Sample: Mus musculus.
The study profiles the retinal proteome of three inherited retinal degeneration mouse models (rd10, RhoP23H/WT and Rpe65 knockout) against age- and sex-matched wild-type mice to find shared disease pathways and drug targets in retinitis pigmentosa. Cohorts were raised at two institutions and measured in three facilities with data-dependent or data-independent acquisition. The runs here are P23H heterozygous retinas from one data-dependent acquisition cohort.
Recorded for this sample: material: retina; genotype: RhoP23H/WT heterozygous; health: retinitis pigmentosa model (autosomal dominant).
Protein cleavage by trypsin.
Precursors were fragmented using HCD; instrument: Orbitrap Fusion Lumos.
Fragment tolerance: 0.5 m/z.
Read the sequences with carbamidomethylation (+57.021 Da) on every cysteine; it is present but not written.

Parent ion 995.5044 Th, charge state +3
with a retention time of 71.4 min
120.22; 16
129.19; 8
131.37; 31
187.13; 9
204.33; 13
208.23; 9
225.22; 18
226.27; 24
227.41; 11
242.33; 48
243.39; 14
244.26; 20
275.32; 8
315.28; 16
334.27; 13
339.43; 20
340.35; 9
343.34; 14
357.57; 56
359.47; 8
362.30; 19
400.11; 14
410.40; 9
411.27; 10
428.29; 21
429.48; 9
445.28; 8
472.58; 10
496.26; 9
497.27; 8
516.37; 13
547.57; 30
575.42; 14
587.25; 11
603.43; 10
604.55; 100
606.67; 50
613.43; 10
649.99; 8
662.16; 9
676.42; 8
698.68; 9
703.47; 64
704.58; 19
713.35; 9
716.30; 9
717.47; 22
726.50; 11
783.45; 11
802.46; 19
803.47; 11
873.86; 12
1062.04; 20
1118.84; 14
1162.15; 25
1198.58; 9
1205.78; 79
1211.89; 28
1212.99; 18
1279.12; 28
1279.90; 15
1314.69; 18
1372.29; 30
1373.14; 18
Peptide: LQDAFSSIGQSCHLDLPQ(deam)IAVVGGQSAGK (moderate, 70%) or LQDAFSSIGQ(deam)SCHLDLPQIAVVGGQSAGK (very weak, 20%)
Measured neutral mass: 2983.491 Da
Peak assignments for the leading candidate:
m/z 120.22: imm F
m/z 204.33: y2
m/z 225.22: b2-NH3
m/z 242.33: b2
m/z 275.32: y3
m/z 339.43: b3-H2O
m/z 357.57: b3
m/z 362.30: y4
m/z 410.40: b4-H2O
m/z 411.27: b4-NH3
m/z 428.29: b4
m/z 547.57: y6
m/z 575.42: b5
m/z 604.55: y7
m/z 703.47: y8
m/z 704.58: y8 M+1
m/z 802.46: y9
m/z 803.47: y9 M+1
m/z 873.86: y10
m/z 1118.84: y22^2
m/z 1162.15: y23^2
m/z 1205.78: y24^2
m/z 1314.69: y26^2
m/z 1372.29: y27^2